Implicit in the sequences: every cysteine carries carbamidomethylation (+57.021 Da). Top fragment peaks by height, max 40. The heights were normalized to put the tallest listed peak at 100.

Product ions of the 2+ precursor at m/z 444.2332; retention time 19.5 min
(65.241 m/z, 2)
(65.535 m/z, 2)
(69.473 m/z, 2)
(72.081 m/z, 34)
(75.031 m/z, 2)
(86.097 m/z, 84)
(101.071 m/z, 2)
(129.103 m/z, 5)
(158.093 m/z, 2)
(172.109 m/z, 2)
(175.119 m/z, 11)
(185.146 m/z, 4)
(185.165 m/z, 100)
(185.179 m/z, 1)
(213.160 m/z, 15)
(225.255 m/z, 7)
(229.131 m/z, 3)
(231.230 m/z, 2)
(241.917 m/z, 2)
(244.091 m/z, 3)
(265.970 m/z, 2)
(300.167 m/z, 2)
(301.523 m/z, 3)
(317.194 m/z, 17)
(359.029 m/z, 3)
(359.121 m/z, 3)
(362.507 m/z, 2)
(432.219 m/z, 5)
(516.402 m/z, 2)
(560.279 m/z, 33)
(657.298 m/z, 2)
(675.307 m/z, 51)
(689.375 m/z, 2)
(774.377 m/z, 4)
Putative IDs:
- LVDGADAAR (confidence 99%)
Molecular formula: C36H62N12O14; Precursor error: +1.1 ppm; Intensity explained: 88%; Bond coverage: 6 of 8; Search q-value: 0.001; Protein: Dihydrolipoamide acetyltransferase component of pyruvate dehydrogenase complex (sucB, A0ABY6I6W8); Order not shown by the fragments: G4-A5
Fragment matches: 72.081 -> V immonium, 86.097 -> L/I immonium, 158.093 -> y1-NH3, 175.119 -> y1, 185.165 -> a2, 213.160 -> b2, 229.131 -> y2-NH3, 244.091 -> DGA internal, 300.167 -> y3-NH3, 317.194 -> y3, 359.121 -> DGAD internal, 432.219 -> y4, 560.279 -> y6, 657.298 -> y7-H2O, 675.307 -> y7, 774.377 -> y8

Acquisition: The sample originates from Streptomyces peucetius subsp. caesius. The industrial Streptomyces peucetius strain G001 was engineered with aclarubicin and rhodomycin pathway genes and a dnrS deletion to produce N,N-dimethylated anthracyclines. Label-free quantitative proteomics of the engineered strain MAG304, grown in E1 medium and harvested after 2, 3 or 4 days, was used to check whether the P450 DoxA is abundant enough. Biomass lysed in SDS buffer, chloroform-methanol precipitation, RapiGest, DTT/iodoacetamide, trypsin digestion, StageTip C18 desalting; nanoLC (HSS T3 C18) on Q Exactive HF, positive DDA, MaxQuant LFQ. For digestion, trypsin was used. Which instrument and fragmentation? Q Exactive HF and HCD.